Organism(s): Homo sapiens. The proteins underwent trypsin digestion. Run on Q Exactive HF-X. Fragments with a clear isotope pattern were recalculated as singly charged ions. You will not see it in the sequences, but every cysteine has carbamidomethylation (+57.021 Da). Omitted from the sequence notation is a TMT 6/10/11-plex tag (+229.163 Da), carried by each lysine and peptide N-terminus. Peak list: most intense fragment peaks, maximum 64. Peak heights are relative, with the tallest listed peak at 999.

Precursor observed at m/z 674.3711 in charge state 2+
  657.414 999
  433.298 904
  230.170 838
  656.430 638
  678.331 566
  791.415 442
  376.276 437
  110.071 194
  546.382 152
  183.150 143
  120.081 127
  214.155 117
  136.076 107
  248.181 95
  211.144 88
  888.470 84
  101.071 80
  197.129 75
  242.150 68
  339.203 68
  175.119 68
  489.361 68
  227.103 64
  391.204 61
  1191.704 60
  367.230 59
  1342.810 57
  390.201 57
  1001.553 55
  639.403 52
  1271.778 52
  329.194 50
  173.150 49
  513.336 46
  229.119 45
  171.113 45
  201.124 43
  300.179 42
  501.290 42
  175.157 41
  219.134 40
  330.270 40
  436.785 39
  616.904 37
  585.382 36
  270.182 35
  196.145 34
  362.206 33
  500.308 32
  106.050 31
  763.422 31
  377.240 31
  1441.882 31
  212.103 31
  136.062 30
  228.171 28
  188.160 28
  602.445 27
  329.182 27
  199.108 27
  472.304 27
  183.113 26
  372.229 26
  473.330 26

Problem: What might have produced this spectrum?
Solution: FGEDLPIQLS
Confidence in the match: near certain

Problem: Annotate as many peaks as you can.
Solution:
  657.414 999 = ?
  433.298 904 = ?
  230.170 838 = whole tag
  656.430 638 = ?
  678.331 566 = b4
  791.415 442 = b5
  376.276 437 = ?
  110.071 194 = ?
  546.382 152 = ?
  183.150 143 = ?
  120.081 127 = immonium F
  214.155 117 = ?
  136.076 107 = ?
  248.181 95 = ?
  211.144 88 = ?
  888.470 84 = b6
  101.071 80 = immonium Q
  197.129 75 = ?
  242.150 68 = ?
  339.203 68 = ?
  175.119 68 = ?
  489.361 68 = ?
  227.103 64 = ?
  391.204 61 = ?
  1191.704 60 = ?
  367.230 59 = ?
  1342.810 57 = ?
  390.201 57 = ?
  1001.553 55 = b7
  639.403 52 = ?
  1271.778 52 = ?
  329.194 50 = ?
  173.150 49 = ?
  513.336 46 = ?
  229.119 45 = ?
  171.113 45 = ?
  201.124 43 = y2-H2O
  300.179 42 = ?
  501.290 42 = ?
  175.157 41 = ?
  219.134 40 = y2
  330.270 40 = ?
  436.785 39 = ?
  616.904 37 = ?
  585.382 36 = ?
  270.182 35 = ?
  196.145 34 = ?
  362.206 33 = ?
  500.308 32 = ?
  106.050 31 = y1
  763.422 31 = a5
  377.240 31 = b1
  1441.882 31 = ?
  212.103 31 = ?
  136.062 30 = ?
  228.171 28 = ?
  188.160 28 = ?
  602.445 27 = ?
  329.182 27 = y3-H2O
  199.108 27 = ?
  472.304 27 = ?
  183.113 26 = ?
  372.229 26 = ?
  473.330 26 = ?